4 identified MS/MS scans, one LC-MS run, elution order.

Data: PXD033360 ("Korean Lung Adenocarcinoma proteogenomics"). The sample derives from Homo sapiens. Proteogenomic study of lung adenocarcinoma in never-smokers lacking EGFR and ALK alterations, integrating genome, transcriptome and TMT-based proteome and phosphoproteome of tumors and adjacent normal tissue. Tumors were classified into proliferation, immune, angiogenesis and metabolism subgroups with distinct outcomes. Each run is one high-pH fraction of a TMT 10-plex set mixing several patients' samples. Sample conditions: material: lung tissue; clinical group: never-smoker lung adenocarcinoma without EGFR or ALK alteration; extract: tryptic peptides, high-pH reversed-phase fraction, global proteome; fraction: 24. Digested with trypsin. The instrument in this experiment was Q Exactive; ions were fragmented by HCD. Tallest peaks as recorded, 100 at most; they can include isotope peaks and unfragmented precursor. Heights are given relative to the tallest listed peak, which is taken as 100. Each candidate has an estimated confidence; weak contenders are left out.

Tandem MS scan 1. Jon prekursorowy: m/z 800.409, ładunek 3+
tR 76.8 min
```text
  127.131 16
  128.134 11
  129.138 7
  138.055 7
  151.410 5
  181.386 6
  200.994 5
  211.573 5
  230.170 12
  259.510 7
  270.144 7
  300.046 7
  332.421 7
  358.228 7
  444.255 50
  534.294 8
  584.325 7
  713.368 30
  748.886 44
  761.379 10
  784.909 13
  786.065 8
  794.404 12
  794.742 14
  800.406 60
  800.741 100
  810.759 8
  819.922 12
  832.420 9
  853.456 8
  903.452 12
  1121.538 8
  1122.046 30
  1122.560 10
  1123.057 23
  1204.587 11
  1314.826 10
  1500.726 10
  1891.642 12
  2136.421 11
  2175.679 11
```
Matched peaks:
precursor^3 isotope 800.741
precursor^3 800.406
y4 444.255
b11^2 748.886
b10^2 713.368
reporter ion 127.131
precursor-H2O^3 isotope 794.742
whole tag 230.170
b13^2 819.922
y9 903.452
precursor-H2O^3 794.404
reporter ion 128.134
y12 1204.587
y7 761.379
y15 1500.726
y8 832.420
b7^2 534.294
b1 358.228
reporter ion 129.138
PAT internal 270.144
ID: (tmt)-QQQREPAQTEAAASTEPATR, probability 90%
Bond coverage: 9 of 19
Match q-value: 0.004
Organism: Homo sapiens
Order not shown by the fragments: Q2-E5, P6-A7, T9-E10, S14-E16, P17-R20

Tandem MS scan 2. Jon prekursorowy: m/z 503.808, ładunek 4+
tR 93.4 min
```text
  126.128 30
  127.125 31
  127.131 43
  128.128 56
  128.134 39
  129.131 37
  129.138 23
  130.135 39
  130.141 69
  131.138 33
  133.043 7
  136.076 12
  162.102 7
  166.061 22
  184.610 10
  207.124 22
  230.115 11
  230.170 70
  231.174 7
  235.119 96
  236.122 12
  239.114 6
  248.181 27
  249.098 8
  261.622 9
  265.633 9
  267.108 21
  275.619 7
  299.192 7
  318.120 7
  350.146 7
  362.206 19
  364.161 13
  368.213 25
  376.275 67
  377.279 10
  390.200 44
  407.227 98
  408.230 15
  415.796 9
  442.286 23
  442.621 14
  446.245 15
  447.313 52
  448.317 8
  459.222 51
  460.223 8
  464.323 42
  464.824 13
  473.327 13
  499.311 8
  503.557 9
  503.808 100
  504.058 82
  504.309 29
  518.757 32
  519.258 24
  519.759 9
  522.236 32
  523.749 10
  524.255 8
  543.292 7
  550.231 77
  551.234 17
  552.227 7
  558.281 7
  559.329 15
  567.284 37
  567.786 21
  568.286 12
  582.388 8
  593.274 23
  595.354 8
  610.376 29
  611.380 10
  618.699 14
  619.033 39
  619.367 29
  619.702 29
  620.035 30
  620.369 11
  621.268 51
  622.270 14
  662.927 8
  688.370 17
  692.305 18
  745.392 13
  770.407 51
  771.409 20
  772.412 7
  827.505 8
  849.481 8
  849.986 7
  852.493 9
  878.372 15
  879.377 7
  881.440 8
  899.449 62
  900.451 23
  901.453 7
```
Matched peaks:
precursor^4 503.808
precursor^4 isotope 504.058
whole tag 230.170
reporter ion 130.141
y1 376.275
reporter ion 128.128
reporter ion 127.131
y4^2 464.323
reporter ion 130.135
reporter ion 128.134
reporter ion 129.131
reporter ion 131.138
reporter ion 127.125
reporter ion 126.128
precursor^4 2nd isotope 504.309
reporter ion 129.138
y8^3 442.286
b4 688.370
b3 559.329
b2 446.245
y8^3 isotope 442.621
b5 745.392
y4^2 isotope 464.824
y1 isotope 377.279
y3^2 415.796
y8^2 662.927
y11^2 827.505
y6-NH3^2 582.388
whole tag isotope 231.174
b8^2 543.292
ID: (tmt)-ESLEGSPRPPK(tmt)K(tmt), probability 99%
Bond coverage: 8 of 11
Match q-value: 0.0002
Organism: Homo sapiens
Order not shown by the fragments: S6-R8, P10-K11

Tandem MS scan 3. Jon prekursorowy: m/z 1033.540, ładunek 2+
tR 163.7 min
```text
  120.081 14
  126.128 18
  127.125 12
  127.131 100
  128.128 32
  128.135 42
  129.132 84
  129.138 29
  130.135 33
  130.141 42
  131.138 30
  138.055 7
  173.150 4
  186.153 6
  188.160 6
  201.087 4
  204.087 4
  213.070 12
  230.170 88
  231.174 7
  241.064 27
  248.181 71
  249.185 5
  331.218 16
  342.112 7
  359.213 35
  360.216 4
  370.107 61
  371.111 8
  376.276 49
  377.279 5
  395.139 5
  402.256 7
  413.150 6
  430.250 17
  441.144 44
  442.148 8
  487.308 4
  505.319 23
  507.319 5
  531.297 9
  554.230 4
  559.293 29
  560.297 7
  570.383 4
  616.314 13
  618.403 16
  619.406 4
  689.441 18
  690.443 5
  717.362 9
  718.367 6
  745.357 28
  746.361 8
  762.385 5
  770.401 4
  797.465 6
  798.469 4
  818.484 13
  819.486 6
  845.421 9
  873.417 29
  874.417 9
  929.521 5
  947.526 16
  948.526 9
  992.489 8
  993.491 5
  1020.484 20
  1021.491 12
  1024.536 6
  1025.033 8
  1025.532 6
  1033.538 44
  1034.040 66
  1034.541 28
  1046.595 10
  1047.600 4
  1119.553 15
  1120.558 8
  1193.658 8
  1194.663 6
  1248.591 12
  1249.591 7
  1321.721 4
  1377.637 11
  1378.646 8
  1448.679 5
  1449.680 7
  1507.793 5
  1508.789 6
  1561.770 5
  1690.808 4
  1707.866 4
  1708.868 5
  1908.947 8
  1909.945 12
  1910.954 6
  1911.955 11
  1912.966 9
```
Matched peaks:
reporter ion 127.131
whole tag 230.170
reporter ion 129.132
precursor^2 isotope 1034.040
y1 376.276
precursor^2 1033.538
reporter ion 128.135
reporter ion 130.141
b1 359.213
reporter ion 130.135
reporter ion 128.128
reporter ion 131.138
reporter ion 129.138
b6 873.417
b3 559.293
b5 745.357
precursor^2 2nd isotope 1034.541
y2 505.319
b7 1020.484
y4 689.441
reporter ion 126.128
b2 430.250
y3 618.403
y6 947.526
a1 331.218
b8 1119.553
imm F 120.081
b4 616.314
y5 818.484
reporter ion 127.125
b9 1248.591
b7 isotope 1021.491
b10 1377.637
y7 1046.595
y6 isotope 948.526
a5 717.362
b6 isotope 874.417
a6 845.421
a3 531.297
b10 isotope 1378.646
a7 992.489
b8 isotope 1120.558
precursor-H2O^2 isotope 1025.033
b5 isotope 746.361
y8 1193.658
b9 isotope 1249.591
b11 isotope 1449.680
whole tag isotope 231.174
a2 402.256
b3 isotope 560.297
y5 isotope 819.486
precursor-H2O^2 2nd isotope 1025.532
precursor-H2O^2 1024.536
y11 isotope 1508.789
a5 isotope 718.367
y8 isotope 1194.663
y4 isotope 690.443
b11 1448.679
y11 1507.793
y6-H2O 929.521
y13 isotope 1708.868
a7 isotope 993.491
y1 isotope 377.279
b12 1561.770
AE internal 201.087
y7 isotope 1047.600
y2-H2O 487.308
b1 isotope 360.216
b13 1690.808
y9 1321.721
y3 isotope 619.406
y13 1707.866
ID: (tmt)-EAEGEQFVEEALEK(tmt), probability 99%
Bond coverage: 13 of 13
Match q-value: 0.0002
Organism: Homo sapiens
Order not shown by the fragments: none

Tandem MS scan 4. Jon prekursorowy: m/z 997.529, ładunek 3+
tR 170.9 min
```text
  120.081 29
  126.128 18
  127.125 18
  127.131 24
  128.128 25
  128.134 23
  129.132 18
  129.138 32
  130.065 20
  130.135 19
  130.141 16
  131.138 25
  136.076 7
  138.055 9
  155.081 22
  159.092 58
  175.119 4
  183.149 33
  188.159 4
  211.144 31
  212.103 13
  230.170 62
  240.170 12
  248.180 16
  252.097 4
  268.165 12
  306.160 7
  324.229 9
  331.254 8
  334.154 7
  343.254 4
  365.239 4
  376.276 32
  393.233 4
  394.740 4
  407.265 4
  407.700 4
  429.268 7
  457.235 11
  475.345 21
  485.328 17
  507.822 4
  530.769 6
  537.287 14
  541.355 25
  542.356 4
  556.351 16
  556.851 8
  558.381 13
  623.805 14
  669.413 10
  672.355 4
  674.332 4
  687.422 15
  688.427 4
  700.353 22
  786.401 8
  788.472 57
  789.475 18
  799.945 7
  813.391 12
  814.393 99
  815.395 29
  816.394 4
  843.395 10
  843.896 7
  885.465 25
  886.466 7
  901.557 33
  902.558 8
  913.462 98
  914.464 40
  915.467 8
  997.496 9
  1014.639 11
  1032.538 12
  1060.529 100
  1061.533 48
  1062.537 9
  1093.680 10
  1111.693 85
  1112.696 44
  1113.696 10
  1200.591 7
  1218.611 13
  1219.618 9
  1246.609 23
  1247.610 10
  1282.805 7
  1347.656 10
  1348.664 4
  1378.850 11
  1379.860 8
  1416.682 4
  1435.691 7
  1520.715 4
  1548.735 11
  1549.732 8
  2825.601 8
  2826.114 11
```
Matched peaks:
b7 1060.529
b5 814.393
b6 913.462
y8-CH4SO 1111.693
whole tag 230.170
imm W 159.092
y5-CH4SO 788.472
b7 isotope 1061.533
y8-CH4SO isotope 1112.696
b6 isotope 914.464
y6-CH4SO 901.557
y1 376.276
reporter ion 129.138
imm F 120.081
b5 isotope 815.395
reporter ion 128.128
a6 885.465
reporter ion 131.138
reporter ion 127.131
b8 1246.609
reporter ion 128.134
b4 700.353
y2 475.345
reporter ion 130.135
reporter ion 129.132
reporter ion 127.125
reporter ion 126.128
y5-CH4SO isotope 789.475
reporter ion 130.141
y4-CH4SO 687.422
b3 537.287
y3-CH4SO 558.381
a8 1218.611
a7 1032.538
PGL internal 268.165
y7-CH4SO 1014.639
y11-CH4SO 1378.850
b11 1548.735
b8 isotope 1247.610
b9 1347.656
y8-CH4SO 2nd isotope 1113.696
b7 2nd isotope 1062.537
a8 isotope 1219.618
LPL internal 324.229
y11-CH4SO isotope 1379.860
y6-CH4SO isotope 902.558
b11 isotope 1549.732
a5 786.401
b6 2nd isotope 915.467
imm Y 136.076
a6 isotope 886.466
b1 393.233
a4 672.355
b9 isotope 1348.664
b10-H2O 1416.682
a1 365.239
y4-CH4SO isotope 688.427
b5 2nd isotope 816.394
ID: (tmt)-YGSYNVFWTSNPGLPLLTEM(ox)VK(tmt), probability 98%
Bond coverage: 11 of 21
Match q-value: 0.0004
Organism: Homo sapiens
Order not shown by the fragments: G2-S3, S10-N11, P12-M20